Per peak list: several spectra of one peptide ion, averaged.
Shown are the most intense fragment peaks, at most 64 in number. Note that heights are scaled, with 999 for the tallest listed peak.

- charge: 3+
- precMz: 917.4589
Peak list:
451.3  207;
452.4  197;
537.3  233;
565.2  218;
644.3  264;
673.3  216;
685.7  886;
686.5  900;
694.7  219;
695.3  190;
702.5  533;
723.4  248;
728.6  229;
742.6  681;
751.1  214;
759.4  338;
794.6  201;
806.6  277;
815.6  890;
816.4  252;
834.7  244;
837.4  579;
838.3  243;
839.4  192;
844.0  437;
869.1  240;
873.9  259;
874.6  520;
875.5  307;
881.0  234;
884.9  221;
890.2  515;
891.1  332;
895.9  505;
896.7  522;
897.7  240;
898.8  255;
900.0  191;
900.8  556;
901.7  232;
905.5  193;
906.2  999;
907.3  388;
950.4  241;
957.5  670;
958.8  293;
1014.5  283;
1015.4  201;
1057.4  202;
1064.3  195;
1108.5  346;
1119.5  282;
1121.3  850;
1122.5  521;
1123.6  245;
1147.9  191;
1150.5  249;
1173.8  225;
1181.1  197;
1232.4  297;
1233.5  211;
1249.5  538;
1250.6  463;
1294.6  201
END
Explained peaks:
537.3,y4
723.4,y5 +W
837.4,y6 +N
950.4,y7 +L
1064.3,y8 +N
1121.3,y9 +G
1249.5,y10 +Q
1150.5,y20^2
759.4,b4
644.3,b9^2
694.7,b10^2 +T
815.6,b12^2 +IQ
844.0,b13^2 +G
900.8,b14^2 +N
957.5,b15^2 +L
1014.5,b16^2 +N
1181.1,b18^2 +WM(ox)
838.3,y6 M+1
1122.5,y9 M+1
1250.6,y10 M+1
Peptide call: (itraq8)-FLGHN(deam)GEINTIQGNLNWM(ox)QSR (strong); (itraq8)-FLGHN(deam)GEINTIQGNLNW(ox)MQSR (very weak)
Positional isomers that this scan does not fully resolve.
Mods: an iTRAQ 8-plex tag on the N-terminus, deamidation on N5 and oxidation on M18; Formula: C112[13C]7H184N35[15N]O37S; Calculated mass: 2749.3549 Da; Protein: Ferredoxin-dependent glutamate synthase 1, chloroplastic/mitochondrial (GLU1, Q9ZNZ7); Species: Arabidopsis thaliana; Order not fixed by the main ion series: L2-H4, N5-N9, Q19-R21

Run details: Species of origin: Arabidopsis thaliana. The peptide ions were fragmented by CID. The fragment scans are low resolution (about ±0.5 m/z).